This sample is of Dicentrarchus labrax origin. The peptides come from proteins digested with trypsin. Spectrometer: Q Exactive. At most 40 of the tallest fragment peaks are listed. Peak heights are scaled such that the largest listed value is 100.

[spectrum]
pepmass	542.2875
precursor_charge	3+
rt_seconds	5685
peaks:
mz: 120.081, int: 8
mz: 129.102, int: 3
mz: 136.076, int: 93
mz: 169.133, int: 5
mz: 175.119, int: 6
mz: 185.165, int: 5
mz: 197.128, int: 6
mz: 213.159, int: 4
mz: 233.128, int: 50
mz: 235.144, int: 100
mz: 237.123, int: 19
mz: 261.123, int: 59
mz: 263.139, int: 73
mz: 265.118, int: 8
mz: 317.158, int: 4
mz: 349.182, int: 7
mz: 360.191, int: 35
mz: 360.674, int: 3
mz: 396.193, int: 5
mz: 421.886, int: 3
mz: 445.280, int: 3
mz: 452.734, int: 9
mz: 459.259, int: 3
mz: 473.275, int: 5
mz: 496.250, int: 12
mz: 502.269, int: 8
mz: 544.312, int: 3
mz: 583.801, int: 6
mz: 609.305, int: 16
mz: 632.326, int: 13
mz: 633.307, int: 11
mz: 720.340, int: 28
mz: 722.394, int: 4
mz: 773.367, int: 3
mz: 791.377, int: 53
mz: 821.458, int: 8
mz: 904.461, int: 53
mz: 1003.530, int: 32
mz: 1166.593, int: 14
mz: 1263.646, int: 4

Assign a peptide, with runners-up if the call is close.
VYVPYVIASHFSSR
Probability correct: 99%

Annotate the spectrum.
a2	235.144
immonium Y	136.076
b2	263.139
int. PY	261.123
y7	791.377
y8	904.461
int. PY-CO	233.128
int. YVP	360.191
y9	1003.530
y6	720.340
y10	1166.593
y11^2	632.326
y4	496.250
y5	633.307
y8^2	452.734
y9^2	502.269
immonium F	120.081
y3	349.182
int. VP	197.128
y10^2	583.801
y1	175.119
int. VI-CO	185.165
y7^2	396.193
int. VP-CO	169.133
int. PYVI	473.275
int. VI	213.159
y5^2	317.158
y11	1263.646
y6^2	360.674
b4	459.259
int. PYVIA	544.312
y11^3	421.886
y7-H2O	773.367